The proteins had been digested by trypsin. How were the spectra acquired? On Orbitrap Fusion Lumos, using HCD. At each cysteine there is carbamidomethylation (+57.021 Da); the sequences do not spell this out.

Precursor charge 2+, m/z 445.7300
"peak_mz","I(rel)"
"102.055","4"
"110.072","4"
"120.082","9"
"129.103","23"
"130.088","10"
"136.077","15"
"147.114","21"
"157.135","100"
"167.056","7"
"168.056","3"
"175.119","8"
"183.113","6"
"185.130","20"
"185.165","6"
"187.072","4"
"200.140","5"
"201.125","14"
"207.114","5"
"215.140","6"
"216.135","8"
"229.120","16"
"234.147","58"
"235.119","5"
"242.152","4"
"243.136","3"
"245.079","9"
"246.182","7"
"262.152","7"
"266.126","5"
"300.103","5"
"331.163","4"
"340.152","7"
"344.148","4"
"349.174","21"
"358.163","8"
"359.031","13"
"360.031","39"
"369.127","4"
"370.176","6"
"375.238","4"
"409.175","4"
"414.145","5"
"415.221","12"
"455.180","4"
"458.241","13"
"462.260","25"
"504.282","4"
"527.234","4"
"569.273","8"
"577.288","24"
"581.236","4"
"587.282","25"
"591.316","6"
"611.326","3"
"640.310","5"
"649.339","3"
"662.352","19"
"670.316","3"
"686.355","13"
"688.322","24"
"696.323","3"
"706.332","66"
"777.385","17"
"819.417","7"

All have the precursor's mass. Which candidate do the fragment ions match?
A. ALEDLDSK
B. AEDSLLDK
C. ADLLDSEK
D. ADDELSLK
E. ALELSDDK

A, sequence ALEDLDSK. Count the b and y ions that match: 8 for A, 2 for B, 3 for C, 3 for D and 5 for E.

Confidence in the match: 99%
Peak assignments: 157.135 = a2; 706.332 = y6; 234.147 = y2; 462.260 = y4; 688.322 = y6-H2O; 577.288 = y5; 129.103 = y1-H2O; 349.174 = y3; 147.114 = y1; 185.130 = b2; 229.120 = int(DL); 201.125 = int(DL-CO); 130.088 = y1-NH3; 245.079 = int(ED); 216.135 = y2-H2O; 358.163 = int(LED); 819.417 = y7; 340.152 = int(LED-H2O); 215.140 = int(LE-CO); 344.148 = int(DLD); 102.055 = immonium E; 331.163 = y3-H2O; 243.136 = int(LE)